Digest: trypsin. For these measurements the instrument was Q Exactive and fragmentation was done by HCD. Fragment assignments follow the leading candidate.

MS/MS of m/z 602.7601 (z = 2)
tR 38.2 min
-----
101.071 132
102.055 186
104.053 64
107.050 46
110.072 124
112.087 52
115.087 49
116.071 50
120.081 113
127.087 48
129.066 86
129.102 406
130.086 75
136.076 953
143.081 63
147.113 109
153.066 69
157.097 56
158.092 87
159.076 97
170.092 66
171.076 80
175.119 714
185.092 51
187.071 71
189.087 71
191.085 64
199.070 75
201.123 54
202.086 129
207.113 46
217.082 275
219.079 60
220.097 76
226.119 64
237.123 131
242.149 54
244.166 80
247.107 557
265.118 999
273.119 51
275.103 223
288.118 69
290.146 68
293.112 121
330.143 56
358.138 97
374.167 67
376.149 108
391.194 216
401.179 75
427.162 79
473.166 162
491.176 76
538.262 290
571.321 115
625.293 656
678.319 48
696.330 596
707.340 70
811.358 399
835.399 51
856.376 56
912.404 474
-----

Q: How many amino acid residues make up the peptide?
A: The peptide is 10 residues long.

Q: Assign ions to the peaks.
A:
175.119	y(1) +R
290.146	y(2) +N(deam)
391.194	y(3) +T
538.262	y(4) +F
625.293	y(5) +S
696.330	y(6) +A
811.358	y(7) +D
912.404	y(8) +T
293.112	b(2) +EY
158.092	y(1)-NH3
273.119	y(2)-NH3
374.167	y(3)-NH3
678.319	y(6)-H2O
275.103	b(2)-H2O
376.149	b(3)-H2O
491.176	b(4)-H2O
102.055	a(1)
265.118	a(2)
159.076	int AS
187.071	int DA
189.087	int TD-CO
199.070	int TD-H2O
217.082	int TD
288.118	int TDA
112.087	imm. R-NH3
120.081	imm. F
136.076	imm. Y

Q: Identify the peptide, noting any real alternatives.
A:
  EYTDASFTN(deam)R, 99%

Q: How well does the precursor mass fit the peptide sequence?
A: The error is +1.0 ppm, given a calculated m/z of 602.7595.

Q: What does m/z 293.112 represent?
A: m/z 293.112 is assigned as b(2), that is, the first 2 residues (EY), charge 1+.

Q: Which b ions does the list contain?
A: b2.